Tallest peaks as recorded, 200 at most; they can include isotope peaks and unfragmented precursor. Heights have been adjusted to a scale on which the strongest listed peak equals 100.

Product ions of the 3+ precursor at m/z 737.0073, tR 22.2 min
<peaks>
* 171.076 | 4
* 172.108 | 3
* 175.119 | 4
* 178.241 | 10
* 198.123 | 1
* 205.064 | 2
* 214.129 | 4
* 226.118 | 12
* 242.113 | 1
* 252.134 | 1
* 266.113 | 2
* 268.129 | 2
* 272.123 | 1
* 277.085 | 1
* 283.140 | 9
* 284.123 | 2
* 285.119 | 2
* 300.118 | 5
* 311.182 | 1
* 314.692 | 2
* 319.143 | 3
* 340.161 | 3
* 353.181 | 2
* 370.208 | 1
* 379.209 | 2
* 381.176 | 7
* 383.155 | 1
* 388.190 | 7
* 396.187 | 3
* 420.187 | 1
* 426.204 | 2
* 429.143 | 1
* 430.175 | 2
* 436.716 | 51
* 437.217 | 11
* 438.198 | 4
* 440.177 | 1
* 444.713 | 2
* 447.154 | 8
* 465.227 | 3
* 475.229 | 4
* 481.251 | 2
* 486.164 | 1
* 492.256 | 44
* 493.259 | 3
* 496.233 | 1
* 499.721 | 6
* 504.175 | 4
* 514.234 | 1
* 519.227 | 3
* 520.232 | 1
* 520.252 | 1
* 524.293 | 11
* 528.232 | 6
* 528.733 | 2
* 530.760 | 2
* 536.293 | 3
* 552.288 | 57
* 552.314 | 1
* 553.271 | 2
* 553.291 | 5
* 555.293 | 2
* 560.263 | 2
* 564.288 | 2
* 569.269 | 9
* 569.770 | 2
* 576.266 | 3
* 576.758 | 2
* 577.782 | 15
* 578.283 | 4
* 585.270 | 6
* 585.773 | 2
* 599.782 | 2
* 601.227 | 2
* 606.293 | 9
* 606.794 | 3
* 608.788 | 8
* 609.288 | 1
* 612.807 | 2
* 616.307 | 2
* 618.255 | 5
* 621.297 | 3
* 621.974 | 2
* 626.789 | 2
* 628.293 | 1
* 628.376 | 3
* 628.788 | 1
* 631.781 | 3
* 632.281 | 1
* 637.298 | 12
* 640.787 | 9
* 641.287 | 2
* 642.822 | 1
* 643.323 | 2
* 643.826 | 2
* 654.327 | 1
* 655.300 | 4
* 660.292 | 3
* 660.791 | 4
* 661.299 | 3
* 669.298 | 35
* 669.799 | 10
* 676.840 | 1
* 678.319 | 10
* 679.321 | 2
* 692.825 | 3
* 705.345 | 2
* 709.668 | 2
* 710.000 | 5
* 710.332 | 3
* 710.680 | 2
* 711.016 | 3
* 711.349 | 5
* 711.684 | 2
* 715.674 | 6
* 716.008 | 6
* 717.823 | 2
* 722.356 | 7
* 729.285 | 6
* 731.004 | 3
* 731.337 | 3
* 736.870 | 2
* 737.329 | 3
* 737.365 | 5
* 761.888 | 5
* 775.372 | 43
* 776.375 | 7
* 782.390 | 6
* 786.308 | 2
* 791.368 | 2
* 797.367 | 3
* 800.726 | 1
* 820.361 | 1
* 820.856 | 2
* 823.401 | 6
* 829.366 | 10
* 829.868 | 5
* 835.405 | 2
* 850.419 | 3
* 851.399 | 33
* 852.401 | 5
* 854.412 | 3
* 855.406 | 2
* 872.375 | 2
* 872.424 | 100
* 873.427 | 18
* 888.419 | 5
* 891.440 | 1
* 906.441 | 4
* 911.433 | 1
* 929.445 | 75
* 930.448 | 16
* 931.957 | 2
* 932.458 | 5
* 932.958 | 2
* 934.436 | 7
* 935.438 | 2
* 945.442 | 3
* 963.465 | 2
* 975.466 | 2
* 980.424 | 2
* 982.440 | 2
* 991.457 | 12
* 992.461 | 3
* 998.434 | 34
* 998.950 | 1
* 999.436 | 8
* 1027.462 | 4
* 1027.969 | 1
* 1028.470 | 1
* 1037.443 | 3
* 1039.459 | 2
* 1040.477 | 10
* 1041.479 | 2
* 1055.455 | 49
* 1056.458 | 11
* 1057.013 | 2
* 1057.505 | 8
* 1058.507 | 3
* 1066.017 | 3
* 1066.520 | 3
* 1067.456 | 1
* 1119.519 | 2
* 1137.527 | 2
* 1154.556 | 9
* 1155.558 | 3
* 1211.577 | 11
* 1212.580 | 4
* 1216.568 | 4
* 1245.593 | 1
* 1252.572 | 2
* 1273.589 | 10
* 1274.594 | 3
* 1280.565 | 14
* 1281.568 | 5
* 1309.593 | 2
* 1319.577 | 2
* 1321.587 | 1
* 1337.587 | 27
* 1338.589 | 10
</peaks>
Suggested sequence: RGPP(ox)GAP(ox)GEM(ox)GPQGPPGEP(ox)GFR
Reliability: 0.70
Other candidates: nothing close
Neutral mass: 2208.000 Da
Assignments: y1 175.119, y3 379.209, y4 492.256, y5 621.297, y6 678.319, y7 775.372, y7^2+ 388.190, y8 872.424, y8^2+ 436.716, y9 929.445, y9^2+ 465.227, y10 1057.505, y11 1154.556, y11^2+ 577.782, y12 1211.577, y12^2+ 606.293, y16^2+ 829.366, b2 214.129, b3 311.182, b5 481.251, b6 552.288, b8 722.356, b9 851.399, b9^2+ 426.204, b10 998.434, b10^2+ 499.721, b11 1055.455, b11^2+ 528.232, b12^2+ 576.758, b13 1280.565, b13^2+ 640.787, b14 1337.587, b14^2+ 669.298, b15^2+ 717.823, y4-NH3 475.229, y8-H2O 854.412, y9-H2O 911.433, y10-NH3 1040.477, y10-H2O^2+ 520.252, y11-NH3 1137.527, y11-NH3^2+ 569.269, y16-CH4SO^2+ 797.367, y16-H2O^2+ 820.361, y16-NH3^2+ 820.856, b10-CH4SO 934.436, b10-H2O 980.424, b11-CH4SO 991.457, b11-H2O 1037.443, b11-H2O^2+ 519.227, b13-CH4SO 1216.568, b13-H2O^2+ 631.781, b14-CH4SO 1273.589, b14-H2O 1319.577, b14-H2O^2+ 660.292, a6 524.293, a9 823.401, a11 1027.462, a13 1252.572, a14 1309.593, prec-CH4SO^3+ 715.674, prec-H2O^3+ 731.004, int P(ox)G 171.076, int PQ-CO 198.123, int M(ox)G 205.064, int PQ 226.118, int P(ox)GA 242.113, int GPP 252.134, int PGE-H2O 266.113, int GPP(ox) 268.129, int EM(ox) 277.085, int GPQ 283.140, int PGE 284.123, int P(ox)GE 300.118, int GPQG 340.161, int PPGE 381.176, int M(ox)GPQ 430.175, int P(ox)GEM(ox) 447.154, int P(ox)GEM(ox)G 504.175, int P(ox)GEM(ox)GP 601.227, y8^2+ isotope 437.217, y4 isotope 493.259, b11^2+ isotope 528.733, b6 isotope 553.291, y11-NH3^2+ isotope 569.770, y11^2+ isotope 578.283, y12^2+ isotope 606.794, b13-H2O^2+ isotope 632.281, b13^2+ isotope 641.287, b14-H2O^2+ isotope 660.791, b14^2+ isotope 669.799, y6 isotope 679.321, prec-CH4SO^3+ isotope 716.008, prec-H2O^3+ isotope 731.337, y7 isotope 776.375, y16^2+ isotope 829.868, b9 isotope 852.401, y8 isotope 873.427, y9 isotope 930.448, b10-CH4SO isotope 935.438, b11-CH4SO isotope 992.461, b10 isotope 999.436, a11 isotope 1028.470, y10-NH3 isotope 1041.479, b11 isotope 1056.458, y10 isotope 1058.507, y11 isotope 1155.558, y12 isotope 1212.580, b14-CH4SO isotope 1274.594, b13 isotope 1281.568, b14 isotope 1338.589

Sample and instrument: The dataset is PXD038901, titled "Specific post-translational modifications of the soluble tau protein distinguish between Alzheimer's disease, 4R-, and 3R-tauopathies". The sample derives from Homo sapiens. The study asks whether post-translational modifications of soluble and aggregated tau distinguish Alzheimer's disease, 4R-tauopathies and 3R-tauopathies. Post mortem cortex from Alzheimer's disease, corticobasal degeneration, Pick's disease, frontotemporal lobar degeneration and non-demented control donors was split into sarkosyl-soluble and sarkosyl-insoluble fractions. These were analysed by untargeted and targeted LC-MS/MS. Sarkosyl fractionation of cortex; soluble tau immunoprecipitated (HJ8.7), insoluble pellet urea-solubilised; trypsin digestion; nanoLC C18, Orbitrap Fusion Lumos, DDA HCD for PTMs and SureQuant PRM with AQUA peptides for isoforms. Protease for the digest: trypsin. MS2 spectra: HCD, acquired on Orbitrap Fusion Lumos.